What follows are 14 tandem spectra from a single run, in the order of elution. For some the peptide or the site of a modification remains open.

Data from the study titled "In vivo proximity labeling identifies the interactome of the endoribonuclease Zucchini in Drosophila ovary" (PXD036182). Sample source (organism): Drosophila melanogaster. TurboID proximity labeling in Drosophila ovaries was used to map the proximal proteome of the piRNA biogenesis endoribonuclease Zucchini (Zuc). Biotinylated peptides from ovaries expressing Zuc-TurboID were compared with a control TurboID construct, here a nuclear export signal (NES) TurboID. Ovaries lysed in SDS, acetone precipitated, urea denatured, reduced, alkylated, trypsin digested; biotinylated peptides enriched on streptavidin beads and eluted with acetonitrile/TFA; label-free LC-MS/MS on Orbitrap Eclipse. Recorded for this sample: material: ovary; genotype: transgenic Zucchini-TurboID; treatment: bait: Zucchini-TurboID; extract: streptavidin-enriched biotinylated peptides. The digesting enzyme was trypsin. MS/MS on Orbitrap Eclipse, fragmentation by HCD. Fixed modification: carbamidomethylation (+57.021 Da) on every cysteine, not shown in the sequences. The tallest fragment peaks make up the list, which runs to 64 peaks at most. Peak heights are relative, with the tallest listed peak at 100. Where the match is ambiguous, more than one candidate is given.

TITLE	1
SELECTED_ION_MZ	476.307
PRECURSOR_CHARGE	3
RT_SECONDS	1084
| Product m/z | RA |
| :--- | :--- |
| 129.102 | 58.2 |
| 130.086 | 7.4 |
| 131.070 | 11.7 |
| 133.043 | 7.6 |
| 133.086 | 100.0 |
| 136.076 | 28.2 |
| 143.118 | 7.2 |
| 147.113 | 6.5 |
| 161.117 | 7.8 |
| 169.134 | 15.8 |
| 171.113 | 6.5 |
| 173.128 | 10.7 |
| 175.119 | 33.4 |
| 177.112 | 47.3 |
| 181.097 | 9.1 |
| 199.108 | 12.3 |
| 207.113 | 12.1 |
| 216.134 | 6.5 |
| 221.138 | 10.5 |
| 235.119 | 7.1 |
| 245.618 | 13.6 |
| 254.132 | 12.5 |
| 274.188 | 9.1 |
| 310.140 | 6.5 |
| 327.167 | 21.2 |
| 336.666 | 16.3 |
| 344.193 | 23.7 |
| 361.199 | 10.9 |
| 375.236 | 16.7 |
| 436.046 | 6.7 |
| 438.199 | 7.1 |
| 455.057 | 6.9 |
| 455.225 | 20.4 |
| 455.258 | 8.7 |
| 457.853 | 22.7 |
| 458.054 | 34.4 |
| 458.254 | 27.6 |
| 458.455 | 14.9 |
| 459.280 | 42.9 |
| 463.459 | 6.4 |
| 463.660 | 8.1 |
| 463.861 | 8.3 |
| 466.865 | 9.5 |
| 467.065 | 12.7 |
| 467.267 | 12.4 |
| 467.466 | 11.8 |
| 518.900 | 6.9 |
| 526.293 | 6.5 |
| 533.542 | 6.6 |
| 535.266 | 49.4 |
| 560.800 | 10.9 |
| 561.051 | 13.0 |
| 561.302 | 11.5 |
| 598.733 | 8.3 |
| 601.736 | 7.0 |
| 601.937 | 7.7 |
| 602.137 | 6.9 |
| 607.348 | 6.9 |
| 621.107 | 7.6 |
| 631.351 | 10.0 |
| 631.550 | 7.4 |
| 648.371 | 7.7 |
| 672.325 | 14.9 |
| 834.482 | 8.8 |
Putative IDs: unknown

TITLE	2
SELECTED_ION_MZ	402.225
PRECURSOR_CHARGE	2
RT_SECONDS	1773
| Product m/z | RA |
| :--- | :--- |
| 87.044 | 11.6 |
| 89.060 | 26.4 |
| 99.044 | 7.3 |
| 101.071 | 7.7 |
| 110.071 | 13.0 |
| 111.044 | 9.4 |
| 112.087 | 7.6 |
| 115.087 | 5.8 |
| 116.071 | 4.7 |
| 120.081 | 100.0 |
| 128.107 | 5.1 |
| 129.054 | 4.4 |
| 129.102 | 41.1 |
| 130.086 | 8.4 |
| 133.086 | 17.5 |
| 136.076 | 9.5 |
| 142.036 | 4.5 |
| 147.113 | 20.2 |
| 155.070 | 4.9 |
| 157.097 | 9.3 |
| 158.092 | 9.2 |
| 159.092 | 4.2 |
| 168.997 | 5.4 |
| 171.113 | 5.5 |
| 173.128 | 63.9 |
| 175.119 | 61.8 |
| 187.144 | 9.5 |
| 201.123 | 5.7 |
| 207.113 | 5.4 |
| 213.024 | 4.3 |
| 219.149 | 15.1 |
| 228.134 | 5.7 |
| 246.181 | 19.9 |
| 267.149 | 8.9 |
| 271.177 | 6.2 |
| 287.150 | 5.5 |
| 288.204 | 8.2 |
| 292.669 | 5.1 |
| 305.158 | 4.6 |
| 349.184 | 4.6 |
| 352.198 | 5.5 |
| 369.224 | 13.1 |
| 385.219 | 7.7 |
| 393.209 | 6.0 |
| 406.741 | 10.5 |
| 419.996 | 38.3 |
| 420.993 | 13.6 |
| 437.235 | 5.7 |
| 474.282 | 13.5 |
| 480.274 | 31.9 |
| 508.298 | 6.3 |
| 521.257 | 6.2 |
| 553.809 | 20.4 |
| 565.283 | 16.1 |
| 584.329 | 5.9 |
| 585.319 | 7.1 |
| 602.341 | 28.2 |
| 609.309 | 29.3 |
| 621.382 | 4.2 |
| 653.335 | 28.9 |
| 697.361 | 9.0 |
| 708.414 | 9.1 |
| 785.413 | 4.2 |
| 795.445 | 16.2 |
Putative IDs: no confident match

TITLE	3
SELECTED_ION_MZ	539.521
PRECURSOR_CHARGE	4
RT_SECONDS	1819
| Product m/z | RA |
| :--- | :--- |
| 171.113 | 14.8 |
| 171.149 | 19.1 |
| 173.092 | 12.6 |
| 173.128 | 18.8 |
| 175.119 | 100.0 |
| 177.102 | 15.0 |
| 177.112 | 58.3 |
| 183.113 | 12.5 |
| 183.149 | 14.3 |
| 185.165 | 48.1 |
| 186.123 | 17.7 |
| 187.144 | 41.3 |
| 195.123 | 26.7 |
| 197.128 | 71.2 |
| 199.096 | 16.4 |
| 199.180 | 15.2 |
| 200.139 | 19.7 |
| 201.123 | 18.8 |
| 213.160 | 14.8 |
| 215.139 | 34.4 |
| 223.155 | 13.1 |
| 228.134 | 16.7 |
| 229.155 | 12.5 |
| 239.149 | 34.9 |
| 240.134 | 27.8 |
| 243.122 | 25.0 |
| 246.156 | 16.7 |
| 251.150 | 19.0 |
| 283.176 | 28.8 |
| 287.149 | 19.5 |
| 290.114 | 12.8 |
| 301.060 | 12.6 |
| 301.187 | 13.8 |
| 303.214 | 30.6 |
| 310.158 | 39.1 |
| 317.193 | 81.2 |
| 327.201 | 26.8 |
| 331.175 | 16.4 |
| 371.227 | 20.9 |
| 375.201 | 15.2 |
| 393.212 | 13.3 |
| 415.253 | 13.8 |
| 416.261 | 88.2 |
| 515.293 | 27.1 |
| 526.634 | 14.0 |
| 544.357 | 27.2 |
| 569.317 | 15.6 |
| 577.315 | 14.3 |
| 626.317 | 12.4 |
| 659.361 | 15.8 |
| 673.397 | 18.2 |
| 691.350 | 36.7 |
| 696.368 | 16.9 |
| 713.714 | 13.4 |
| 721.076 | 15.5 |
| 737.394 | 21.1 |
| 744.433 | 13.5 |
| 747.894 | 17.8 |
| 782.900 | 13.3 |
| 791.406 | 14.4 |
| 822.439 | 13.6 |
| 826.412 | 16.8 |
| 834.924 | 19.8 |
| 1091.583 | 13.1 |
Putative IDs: {"VLGGCSSINAMMYIRGNRR": 0.90}
Labelled peaks: 175.119 -> y1; 185.165 -> a2; 213.160 -> b2; 327.201 -> b4; 691.350 -> y11²⁺; 747.894 -> y12²⁺; 782.900 -> y13-NH3²⁺; 791.406 -> y13²⁺; 826.412 -> y14-NH3²⁺; 834.924 -> y14²⁺

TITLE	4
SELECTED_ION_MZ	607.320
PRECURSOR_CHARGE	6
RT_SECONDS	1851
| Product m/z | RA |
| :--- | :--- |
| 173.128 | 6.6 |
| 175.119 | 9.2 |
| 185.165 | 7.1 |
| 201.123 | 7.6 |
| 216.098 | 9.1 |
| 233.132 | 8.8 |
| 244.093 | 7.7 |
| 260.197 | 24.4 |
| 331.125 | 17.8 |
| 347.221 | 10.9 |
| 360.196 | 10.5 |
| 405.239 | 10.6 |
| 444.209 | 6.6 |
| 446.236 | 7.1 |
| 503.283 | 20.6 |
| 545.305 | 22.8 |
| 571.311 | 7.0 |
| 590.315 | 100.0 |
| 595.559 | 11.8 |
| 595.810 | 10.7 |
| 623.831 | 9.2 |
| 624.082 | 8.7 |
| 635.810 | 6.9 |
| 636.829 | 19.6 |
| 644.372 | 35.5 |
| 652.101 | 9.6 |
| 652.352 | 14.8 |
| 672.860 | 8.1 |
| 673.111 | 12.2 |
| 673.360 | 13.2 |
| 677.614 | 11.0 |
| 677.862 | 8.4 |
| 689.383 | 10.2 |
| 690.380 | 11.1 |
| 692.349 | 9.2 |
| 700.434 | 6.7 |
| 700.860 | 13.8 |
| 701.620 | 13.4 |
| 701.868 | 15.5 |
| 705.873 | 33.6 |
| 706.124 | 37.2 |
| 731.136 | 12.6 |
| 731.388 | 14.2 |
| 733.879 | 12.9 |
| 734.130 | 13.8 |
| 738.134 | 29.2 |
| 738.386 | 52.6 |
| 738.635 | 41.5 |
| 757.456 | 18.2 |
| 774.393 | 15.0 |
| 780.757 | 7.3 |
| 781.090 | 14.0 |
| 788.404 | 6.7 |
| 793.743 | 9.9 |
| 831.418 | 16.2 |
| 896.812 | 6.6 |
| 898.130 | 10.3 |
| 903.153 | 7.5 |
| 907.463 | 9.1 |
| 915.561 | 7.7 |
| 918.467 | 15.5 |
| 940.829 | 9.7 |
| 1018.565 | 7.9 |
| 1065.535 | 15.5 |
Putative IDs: unknown
Several fragments fit a peptide of similar m/z: FKGTVAAEGGFLVVNGQK (3+), giving 446.236 -> y4; 545.305 -> y5; 644.372 -> y6; 757.456 -> y7; 918.467 -> b10; 1018.565 -> y10; 1065.535 -> b11

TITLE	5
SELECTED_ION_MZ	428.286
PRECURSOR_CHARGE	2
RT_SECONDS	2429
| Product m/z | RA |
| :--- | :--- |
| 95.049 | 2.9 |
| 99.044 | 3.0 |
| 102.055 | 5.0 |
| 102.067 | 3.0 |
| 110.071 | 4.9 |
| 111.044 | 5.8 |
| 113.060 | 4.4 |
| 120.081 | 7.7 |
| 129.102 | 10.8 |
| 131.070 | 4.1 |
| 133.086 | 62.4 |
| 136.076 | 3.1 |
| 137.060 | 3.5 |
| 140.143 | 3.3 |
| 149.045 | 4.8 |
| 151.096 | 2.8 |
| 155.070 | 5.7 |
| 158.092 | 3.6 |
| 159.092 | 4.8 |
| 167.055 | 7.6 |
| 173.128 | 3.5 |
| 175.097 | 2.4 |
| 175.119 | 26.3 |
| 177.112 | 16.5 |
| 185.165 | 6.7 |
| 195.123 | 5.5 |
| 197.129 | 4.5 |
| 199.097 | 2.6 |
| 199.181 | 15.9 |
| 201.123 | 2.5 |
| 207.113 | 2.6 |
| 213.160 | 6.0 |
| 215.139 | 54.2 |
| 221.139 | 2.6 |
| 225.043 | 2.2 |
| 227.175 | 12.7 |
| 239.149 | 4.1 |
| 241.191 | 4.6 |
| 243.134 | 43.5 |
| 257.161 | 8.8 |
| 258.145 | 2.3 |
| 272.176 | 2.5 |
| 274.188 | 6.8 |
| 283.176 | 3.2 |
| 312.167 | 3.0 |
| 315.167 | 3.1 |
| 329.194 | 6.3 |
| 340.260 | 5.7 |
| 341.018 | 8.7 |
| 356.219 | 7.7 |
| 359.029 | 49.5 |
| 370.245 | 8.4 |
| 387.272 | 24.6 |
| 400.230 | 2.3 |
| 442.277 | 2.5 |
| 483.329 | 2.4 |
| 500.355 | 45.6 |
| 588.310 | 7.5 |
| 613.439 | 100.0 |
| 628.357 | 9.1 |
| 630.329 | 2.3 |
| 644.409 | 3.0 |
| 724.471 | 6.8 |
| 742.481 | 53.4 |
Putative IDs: {"LIELLVR": 0.95}
Labelled peaks: 102.055 -> E immonium; 158.092 -> y1-NH3; 175.119 -> y1; 199.181 -> a2; 227.175 -> b2; 257.161 -> y2-NH3; 274.188 -> y2; 356.219 -> b3; 370.245 -> y3-NH3; 387.272 -> y3; 483.329 -> y4-NH3; 500.355 -> y4; 724.471 -> y6-H2O; 742.481 -> y6

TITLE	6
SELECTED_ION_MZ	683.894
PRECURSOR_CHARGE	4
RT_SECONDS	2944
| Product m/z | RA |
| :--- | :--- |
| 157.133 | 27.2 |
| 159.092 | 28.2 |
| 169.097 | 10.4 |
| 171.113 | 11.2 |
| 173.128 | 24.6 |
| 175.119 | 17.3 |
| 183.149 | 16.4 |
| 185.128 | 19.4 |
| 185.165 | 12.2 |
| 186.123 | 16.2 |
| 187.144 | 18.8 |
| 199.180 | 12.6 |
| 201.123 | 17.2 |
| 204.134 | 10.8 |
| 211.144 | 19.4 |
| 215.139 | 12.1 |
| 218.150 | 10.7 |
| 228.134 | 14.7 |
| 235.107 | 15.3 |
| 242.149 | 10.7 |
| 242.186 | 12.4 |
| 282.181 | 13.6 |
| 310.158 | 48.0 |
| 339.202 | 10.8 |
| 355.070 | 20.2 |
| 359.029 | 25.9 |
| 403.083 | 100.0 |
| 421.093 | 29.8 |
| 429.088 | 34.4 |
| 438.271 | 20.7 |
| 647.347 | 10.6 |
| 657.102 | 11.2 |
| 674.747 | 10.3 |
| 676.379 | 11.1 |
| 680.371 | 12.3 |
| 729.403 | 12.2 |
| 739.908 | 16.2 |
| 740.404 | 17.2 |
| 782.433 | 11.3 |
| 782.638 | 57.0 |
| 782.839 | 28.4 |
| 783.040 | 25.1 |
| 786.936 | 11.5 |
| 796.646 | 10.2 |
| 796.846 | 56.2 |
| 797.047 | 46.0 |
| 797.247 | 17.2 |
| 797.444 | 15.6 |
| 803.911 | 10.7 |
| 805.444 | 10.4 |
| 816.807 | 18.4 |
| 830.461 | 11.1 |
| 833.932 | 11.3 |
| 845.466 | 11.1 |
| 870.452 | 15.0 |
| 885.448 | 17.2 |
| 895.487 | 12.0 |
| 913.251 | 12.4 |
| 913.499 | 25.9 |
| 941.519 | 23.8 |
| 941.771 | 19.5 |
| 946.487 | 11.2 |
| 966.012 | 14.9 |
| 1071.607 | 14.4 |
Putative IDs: unknown

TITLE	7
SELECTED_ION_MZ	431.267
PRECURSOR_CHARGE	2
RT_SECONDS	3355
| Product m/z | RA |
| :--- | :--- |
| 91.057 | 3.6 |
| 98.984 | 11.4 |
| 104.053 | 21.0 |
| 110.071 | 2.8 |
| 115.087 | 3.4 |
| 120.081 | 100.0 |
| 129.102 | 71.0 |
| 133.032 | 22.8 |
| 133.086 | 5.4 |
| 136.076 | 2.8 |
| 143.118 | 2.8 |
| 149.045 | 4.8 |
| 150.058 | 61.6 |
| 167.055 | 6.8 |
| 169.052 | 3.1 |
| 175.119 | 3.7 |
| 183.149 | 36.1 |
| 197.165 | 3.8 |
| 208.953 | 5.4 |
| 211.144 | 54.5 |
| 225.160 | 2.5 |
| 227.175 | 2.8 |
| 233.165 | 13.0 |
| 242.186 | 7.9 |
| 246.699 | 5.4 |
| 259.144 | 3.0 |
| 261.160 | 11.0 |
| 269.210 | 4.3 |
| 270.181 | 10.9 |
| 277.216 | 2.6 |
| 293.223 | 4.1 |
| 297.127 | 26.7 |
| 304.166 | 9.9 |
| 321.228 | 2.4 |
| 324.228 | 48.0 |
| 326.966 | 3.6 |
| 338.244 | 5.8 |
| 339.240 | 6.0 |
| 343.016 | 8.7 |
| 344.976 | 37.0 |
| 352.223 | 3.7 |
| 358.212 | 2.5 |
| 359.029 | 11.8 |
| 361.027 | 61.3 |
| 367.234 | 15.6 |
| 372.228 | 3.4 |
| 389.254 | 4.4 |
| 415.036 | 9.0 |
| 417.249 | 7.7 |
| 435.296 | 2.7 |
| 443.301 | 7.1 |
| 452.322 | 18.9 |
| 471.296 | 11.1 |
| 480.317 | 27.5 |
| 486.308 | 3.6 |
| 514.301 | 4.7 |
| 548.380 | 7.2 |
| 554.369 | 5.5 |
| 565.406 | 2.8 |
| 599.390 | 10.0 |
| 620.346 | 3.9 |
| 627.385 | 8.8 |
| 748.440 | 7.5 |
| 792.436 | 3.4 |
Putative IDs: no reliable match

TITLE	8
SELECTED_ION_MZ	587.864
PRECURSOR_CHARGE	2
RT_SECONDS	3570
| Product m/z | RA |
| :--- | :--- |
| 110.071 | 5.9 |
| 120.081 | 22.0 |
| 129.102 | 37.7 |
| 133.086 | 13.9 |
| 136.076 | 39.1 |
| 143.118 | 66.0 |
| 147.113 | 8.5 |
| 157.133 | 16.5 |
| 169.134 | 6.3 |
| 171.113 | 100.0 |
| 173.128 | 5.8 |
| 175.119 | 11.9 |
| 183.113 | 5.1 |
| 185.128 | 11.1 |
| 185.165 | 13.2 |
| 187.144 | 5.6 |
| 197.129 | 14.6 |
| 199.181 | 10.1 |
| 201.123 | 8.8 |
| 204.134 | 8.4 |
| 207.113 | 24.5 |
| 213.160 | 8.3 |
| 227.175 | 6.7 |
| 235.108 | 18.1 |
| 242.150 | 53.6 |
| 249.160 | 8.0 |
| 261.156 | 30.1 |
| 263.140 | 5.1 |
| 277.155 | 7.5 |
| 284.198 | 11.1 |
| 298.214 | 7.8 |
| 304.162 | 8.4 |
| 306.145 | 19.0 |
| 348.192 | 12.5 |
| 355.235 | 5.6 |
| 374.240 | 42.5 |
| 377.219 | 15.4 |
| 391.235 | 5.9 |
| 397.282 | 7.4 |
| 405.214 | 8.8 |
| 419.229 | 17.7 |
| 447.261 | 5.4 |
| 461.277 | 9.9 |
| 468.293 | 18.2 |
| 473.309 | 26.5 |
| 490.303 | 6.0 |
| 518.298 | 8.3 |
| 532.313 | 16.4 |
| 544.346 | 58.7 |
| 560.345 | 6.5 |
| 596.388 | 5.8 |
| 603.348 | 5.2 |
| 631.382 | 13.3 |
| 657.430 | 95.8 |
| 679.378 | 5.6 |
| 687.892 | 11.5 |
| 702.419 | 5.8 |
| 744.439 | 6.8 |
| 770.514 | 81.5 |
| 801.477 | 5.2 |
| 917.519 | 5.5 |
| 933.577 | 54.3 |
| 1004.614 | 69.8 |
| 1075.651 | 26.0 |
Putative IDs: {"K[Acetyl]LYLGAILNK": 0.75, "[Acetyl]-KLYLGAILNK": 0.15}
Positional isomers that this scan does not fully resolve.
Labelled peaks for the leading candidate: 129.102 -> y1-H2O; 136.076 -> Y immonium; 143.118 -> a1; 147.113 -> y1; 242.150 -> internal LGA; 261.156 -> y2; 284.198 -> b2; 298.214 -> internal AIL; 355.235 -> internal LGAI; 374.240 -> y3; 405.214 -> internal YLGA; 447.261 -> b3; 560.345 -> b4; 1004.614 -> y9

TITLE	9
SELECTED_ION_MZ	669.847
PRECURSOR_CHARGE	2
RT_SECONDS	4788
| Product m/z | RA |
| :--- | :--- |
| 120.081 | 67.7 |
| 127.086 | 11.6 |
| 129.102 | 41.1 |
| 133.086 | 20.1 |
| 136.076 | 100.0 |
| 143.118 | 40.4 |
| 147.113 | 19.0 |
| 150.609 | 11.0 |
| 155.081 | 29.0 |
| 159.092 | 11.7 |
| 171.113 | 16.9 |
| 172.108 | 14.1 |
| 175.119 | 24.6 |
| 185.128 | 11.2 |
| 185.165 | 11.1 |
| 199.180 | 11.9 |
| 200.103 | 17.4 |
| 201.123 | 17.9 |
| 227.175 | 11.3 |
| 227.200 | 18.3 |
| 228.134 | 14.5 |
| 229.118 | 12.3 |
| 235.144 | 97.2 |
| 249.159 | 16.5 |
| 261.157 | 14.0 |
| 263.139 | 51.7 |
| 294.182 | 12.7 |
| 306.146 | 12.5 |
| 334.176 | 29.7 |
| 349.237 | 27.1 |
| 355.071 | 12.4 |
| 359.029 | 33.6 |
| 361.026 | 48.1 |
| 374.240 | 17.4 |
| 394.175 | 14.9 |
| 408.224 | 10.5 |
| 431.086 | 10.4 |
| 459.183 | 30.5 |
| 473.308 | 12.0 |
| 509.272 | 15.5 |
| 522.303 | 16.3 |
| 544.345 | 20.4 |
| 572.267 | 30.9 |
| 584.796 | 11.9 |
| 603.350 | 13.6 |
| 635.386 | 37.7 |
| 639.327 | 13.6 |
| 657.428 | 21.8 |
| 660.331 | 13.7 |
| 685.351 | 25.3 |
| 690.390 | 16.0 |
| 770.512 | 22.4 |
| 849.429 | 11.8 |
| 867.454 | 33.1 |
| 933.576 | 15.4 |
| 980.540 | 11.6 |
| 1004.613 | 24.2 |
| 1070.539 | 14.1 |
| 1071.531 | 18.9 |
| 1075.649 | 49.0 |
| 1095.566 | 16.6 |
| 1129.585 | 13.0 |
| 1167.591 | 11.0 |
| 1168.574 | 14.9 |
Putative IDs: unknown
Several fragments fit a peptide of similar m/z: YVAAYLLAVLGGK (2+), giving 147.113 -> y1; 261.157 -> y3; 263.139 -> b2; 334.176 -> b3; 374.240 -> y4; 473.308 -> y5; 544.345 -> y6; 657.428 -> y7; 770.512 -> y8; 933.576 -> y9; 1004.613 -> y10; 1075.649 -> y11

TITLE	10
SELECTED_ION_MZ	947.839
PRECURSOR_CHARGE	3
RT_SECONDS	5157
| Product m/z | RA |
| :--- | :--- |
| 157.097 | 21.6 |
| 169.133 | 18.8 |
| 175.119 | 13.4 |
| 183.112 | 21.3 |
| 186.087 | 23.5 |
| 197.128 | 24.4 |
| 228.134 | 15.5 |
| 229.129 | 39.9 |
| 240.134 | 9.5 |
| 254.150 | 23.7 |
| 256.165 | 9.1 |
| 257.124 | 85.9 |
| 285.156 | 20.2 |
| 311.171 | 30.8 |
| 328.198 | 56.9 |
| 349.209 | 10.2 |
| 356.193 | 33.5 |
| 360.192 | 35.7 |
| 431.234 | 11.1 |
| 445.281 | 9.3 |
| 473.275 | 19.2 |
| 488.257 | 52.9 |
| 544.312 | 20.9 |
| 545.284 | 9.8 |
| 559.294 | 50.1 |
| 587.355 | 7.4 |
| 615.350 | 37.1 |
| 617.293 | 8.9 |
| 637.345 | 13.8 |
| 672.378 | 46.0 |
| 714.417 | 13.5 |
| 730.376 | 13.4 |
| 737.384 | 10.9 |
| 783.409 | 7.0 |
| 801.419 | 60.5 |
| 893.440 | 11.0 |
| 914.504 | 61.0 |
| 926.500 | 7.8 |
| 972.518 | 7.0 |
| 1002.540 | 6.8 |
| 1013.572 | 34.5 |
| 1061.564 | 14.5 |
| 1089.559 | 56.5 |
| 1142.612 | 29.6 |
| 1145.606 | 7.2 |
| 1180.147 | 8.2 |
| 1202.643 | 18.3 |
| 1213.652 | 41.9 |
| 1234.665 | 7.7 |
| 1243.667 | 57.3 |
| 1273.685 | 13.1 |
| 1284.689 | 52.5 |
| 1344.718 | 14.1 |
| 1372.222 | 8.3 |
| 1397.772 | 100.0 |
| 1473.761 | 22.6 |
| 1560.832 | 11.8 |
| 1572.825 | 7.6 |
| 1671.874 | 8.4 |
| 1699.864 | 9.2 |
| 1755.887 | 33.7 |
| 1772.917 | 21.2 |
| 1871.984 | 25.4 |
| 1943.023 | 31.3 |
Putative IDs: {"NSLSK[Acetyl]SVQISDSRRGTSGQPLGLGQAR": 0.40, "[Acetyl]-NSLSKSVQISDSRRGTSGQPLGLGQAR": 0.15, "anything else": 0.45}
Positional isomers that this scan does not fully resolve.
Labelled peaks for the leading candidate: 175.119 -> y1; 229.129 -> y2-NH3; 349.209 -> y7-NH3²⁺; 431.234 -> y4; 544.312 -> y5; 714.417 -> y7; 1234.665 -> b24²⁺; 1397.772 -> y14; 1755.887 -> y17

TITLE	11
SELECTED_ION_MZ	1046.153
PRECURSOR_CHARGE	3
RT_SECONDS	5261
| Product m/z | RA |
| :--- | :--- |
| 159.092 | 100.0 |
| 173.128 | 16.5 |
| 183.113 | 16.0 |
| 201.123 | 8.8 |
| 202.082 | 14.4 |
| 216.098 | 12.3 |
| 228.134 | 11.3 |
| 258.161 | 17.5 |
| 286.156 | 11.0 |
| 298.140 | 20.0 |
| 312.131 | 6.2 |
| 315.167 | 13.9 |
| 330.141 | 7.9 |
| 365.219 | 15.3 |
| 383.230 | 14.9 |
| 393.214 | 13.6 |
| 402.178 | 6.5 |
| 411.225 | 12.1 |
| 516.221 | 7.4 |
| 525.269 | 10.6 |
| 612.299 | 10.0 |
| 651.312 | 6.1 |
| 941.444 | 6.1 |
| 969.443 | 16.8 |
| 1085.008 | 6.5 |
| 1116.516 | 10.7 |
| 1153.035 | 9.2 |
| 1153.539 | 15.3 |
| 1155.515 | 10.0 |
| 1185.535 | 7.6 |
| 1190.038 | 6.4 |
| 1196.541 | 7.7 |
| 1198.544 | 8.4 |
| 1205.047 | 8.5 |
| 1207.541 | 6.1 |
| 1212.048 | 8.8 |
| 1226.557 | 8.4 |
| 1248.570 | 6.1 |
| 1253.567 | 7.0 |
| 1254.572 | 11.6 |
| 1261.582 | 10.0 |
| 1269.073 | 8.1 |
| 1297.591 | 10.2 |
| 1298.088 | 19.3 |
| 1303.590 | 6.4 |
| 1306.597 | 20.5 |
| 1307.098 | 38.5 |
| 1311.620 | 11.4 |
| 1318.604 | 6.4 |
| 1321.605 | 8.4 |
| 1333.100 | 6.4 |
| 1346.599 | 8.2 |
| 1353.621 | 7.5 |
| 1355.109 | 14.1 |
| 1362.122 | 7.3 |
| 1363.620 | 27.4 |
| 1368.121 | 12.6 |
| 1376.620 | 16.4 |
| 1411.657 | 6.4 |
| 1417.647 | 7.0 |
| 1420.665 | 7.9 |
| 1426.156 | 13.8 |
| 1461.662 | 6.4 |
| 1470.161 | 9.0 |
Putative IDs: no reliable match

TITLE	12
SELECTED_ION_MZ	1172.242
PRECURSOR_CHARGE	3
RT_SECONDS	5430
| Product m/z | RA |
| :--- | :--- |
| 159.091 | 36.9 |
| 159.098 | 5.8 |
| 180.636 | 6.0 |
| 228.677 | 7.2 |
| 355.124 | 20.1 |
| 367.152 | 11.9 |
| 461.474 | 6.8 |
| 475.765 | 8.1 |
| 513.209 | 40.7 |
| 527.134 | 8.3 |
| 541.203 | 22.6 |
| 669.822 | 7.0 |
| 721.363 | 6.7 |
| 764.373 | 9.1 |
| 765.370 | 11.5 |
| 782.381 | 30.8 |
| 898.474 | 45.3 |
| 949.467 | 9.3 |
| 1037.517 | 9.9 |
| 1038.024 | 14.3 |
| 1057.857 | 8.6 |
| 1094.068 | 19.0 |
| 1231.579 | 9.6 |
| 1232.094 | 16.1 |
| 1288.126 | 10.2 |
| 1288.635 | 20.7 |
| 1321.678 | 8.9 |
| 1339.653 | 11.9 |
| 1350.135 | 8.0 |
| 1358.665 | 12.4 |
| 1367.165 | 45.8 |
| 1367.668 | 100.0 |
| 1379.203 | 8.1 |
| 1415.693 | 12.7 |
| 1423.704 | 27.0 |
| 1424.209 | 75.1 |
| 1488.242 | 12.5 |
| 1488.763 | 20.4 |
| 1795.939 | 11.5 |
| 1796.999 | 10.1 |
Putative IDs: {"[Gln->pyro-Glu]-QENWKLGTLCDLYDTLSITQSVIFCNTRR": 0.90}
Labelled peaks: 159.091 -> W immonium; 355.124 -> b3; 513.209 -> a4; 541.203 -> b4; 764.373 -> b6-H2O; 782.381 -> b6; 898.474 -> y15²⁺; 949.467 -> y7-NH3; 1037.517 -> y17²⁺; 1038.024 -> y17²⁺ iso1; 1094.068 -> y18²⁺; 1231.579 -> y20²⁺; 1288.126 -> y21²⁺; 1288.635 -> y21²⁺ iso1; 1358.665 -> y23-NH3²⁺; 1367.165 -> y23²⁺; 1367.668 -> y23²⁺ iso1; 1423.704 -> y24²⁺; 1424.209 -> y24²⁺ iso1; 1795.939 -> y15

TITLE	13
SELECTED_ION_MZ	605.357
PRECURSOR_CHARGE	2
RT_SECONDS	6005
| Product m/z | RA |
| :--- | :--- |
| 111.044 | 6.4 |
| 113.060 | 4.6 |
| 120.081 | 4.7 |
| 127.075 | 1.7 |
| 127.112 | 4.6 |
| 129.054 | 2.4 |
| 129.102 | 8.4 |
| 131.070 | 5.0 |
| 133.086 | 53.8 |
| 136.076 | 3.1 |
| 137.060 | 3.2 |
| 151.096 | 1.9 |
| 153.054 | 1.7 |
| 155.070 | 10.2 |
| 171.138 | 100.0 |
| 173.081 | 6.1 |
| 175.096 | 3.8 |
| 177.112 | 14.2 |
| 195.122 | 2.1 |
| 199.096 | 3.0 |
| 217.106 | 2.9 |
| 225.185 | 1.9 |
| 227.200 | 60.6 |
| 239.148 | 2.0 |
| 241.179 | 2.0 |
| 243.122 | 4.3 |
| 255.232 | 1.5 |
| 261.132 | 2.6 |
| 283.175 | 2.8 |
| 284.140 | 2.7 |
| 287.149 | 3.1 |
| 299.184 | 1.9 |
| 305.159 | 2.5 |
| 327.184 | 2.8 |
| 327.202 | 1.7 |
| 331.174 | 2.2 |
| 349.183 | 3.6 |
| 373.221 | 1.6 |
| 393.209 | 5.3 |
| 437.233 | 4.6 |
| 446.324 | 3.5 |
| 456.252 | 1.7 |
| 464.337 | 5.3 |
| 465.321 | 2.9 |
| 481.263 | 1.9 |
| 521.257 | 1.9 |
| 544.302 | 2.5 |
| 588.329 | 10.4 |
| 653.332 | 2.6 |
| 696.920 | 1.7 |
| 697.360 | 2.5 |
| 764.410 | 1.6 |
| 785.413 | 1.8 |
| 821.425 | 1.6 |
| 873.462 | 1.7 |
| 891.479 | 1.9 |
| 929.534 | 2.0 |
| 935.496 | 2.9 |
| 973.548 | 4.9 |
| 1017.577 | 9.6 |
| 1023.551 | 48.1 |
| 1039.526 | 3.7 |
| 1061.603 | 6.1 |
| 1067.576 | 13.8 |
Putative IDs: not identified

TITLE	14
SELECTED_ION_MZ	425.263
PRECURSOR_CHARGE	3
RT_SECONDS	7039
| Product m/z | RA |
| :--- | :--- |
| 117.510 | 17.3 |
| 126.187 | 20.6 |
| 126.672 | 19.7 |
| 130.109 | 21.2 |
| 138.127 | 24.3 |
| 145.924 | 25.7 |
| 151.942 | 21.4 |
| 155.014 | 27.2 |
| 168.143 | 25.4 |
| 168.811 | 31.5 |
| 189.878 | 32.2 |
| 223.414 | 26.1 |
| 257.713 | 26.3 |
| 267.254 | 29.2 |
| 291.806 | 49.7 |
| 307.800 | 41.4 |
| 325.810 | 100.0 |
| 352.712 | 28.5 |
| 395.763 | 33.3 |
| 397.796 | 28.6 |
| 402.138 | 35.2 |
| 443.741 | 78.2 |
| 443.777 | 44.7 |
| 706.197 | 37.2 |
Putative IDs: not identified